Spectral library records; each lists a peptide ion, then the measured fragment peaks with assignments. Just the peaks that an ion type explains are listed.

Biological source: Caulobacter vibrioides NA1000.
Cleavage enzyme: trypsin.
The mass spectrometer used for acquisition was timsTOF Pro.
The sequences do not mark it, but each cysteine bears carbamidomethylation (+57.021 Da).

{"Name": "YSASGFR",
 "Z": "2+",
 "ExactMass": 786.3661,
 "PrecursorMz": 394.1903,
 "msms": [[251.103, 90, "b2"], [379.212, 225, "y3"], [466.240, 429, "y4"], [519.266, 131, "y5-H2O"], [537.279, 999, "y5"], [606.299, 147, "y6-H2O"], [624.304, 984, "y6"]]}
Confidence: almost certain, 99%